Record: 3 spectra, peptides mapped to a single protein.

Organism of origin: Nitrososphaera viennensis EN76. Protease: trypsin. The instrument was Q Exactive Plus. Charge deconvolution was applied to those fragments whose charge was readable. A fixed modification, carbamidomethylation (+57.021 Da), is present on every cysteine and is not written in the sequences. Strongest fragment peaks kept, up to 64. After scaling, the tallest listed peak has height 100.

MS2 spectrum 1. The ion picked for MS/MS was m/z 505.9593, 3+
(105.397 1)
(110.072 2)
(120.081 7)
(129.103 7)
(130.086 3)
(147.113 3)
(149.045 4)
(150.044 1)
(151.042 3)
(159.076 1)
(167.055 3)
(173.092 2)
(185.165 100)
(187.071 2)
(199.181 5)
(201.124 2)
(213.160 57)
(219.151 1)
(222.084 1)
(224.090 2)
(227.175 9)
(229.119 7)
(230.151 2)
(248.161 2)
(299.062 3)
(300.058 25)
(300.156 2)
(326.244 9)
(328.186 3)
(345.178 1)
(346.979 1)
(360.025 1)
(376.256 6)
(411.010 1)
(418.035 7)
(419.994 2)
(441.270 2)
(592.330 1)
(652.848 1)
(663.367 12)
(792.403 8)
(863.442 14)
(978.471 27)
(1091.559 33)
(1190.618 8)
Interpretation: VLLVLDAEATDKTK, probability 99%
Peak identities:
129.103	y1-H2O
130.086	y1-NH3
147.113	y1
159.076	internal DA-CO
173.092	internal AT
185.165	a2
187.071	internal DA
199.181	internal LL-CO
201.124	internal LD-CO
213.160	b2
227.175	internal LL
229.119	internal LD
230.151	y2-H2O
248.161	y2
300.156	internal LDA
326.244	b3
328.186	internal VLD
345.178	internal TDK
376.256	y3
441.270	internal LVLD
592.330	y5
663.367	y6
792.403	y7
863.442	y8
978.471	y9
1091.559	y10
1190.618	y11

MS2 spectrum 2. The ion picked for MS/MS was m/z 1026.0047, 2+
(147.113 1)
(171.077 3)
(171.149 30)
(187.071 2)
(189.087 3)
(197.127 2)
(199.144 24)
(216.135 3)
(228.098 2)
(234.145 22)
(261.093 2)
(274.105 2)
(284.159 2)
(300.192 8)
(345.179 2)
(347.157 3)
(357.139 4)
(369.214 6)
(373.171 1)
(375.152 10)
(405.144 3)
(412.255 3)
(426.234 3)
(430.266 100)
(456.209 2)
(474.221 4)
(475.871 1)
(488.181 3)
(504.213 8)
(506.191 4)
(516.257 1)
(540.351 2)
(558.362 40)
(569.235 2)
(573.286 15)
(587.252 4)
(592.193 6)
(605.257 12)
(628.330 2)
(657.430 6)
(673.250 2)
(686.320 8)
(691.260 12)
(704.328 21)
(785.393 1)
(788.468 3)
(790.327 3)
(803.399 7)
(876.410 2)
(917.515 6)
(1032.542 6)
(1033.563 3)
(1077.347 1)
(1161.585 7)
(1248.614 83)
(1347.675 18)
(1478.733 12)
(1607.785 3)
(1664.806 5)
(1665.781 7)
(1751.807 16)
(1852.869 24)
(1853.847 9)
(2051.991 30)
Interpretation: VVTSGEMVSEDEMVKPVSK, probability 99%
Peak identities:
147.113	y1
171.077	internal TS-H2O
171.149	a2
187.071	internal GE
189.087	internal TS
197.127	internal PV
199.144	b2
216.135	y2-H2O
234.145	y2
261.093	internal EM
274.105	internal SGE
284.159	internal PVS
300.192	b3
345.179	internal VTSG
369.214	b4-H2O
375.152	internal TSGE
405.144	internal SGEM
412.255	y4-H2O
426.234	b5-H2O
430.266	y4
540.351	y5-H2O
558.362	y5
573.286	b6
657.430	y6
686.320	b7-H2O
704.328	b7
785.393	b8-H2O
788.468	y7
803.399	b8
876.410	y16 2+
917.515	y8
1032.542	y9
1161.585	y10
1248.614	y11
1347.675	y12
1478.733	y13
1751.807	y16
1852.869	y17

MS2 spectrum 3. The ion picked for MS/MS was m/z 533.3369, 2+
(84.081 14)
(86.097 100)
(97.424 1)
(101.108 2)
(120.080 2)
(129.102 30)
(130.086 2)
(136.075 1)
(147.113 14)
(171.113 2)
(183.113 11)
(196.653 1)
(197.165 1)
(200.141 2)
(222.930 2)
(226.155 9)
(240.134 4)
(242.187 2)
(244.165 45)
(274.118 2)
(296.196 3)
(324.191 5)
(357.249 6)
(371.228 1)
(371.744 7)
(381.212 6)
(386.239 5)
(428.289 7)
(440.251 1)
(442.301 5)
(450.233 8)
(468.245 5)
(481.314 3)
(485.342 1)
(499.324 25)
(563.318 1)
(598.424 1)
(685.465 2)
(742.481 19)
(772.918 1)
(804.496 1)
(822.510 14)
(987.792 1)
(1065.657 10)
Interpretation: (pyro)-QVIGSLKIPK, probability 99%
Peak identities:
84.081	Imm-K-NH3
86.097	Imm-L/I
101.108	Imm-K
129.102	y1-H2O
130.086	y1-NH3
147.113	y1
171.113	internal IG
183.113	a2
226.155	y2-H2O
242.187	internal LK
244.165	y2
296.196	a3
324.191	b3
357.249	y3
371.228	internal IGSL
371.744	y7 2+
381.212	b4
386.239	internal GSLK
428.289	y8 2+
440.251	a5
442.301	internal SLKI
450.233	b5-H2O
468.245	b5
485.342	y4
563.318	b6-H2O
598.424	y5
685.465	y6
742.481	y7
804.496	b8-H2O
822.510	b8

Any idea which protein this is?
DNA-directed RNA polymerase subunit Rpo3 (rpoD, A0A060HFP5).

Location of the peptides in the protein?
VLLVLDAEATDKTK (96-109), VVTSGEMVSEDEMVKPVSK (110-128), QVIGSLKIPK (207-216).

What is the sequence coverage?
A total of 43 of 218 residues (20%).